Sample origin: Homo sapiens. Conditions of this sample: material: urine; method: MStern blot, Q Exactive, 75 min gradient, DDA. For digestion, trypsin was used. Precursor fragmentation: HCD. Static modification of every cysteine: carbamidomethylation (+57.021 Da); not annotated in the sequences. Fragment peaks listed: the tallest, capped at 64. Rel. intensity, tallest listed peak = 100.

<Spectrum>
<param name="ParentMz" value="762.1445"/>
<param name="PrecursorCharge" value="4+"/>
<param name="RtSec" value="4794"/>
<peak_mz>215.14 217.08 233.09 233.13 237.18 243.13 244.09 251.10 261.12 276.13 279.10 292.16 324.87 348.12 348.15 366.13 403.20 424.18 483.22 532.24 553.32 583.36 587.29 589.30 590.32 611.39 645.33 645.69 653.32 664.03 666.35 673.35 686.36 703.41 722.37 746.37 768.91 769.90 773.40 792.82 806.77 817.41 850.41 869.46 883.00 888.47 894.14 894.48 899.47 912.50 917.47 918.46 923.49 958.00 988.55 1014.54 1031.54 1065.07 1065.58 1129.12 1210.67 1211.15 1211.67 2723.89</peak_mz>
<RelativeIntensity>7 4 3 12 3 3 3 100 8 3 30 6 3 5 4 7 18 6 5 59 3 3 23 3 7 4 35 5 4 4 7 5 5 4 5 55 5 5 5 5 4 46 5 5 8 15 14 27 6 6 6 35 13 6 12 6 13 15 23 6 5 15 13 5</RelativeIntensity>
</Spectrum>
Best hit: DYSPYYKTIEELRDKILTATIENNR - very high
PTMs: none; Elemental formula: C135H213N35O45; Theoretical neutral mass: 3044.5455 Da; Protein's organism: Homo sapiens; Measured neutral mass: 3044.549 Da; Residues whose order the peaks leave open: D1-Y2, P4-Y6, E10-I16, N23-R25
Ions assigned: 251.10: a2; 532.24: y4; 746.37: y6; 817.41: y7; 645.33: y5; 918.46: y8; 279.10: b2; 894.48: y22(3+) M+1; 403.20: y3; 1065.07: y18(2+); 894.14: y22(3+); 1031.54: y9; 233.13: internal PY-CO; 261.12: internal PY; 215.14: internal TI; 366.13: b3; 958.00: y16(2+); 1129.12: y19(2+); 424.18: internal PYY; 292.16: internal YK; 1014.54: y17(2+); 348.12: b3-H2O; 348.15: internal YSP; 243.13: internal IE; 244.09: internal EN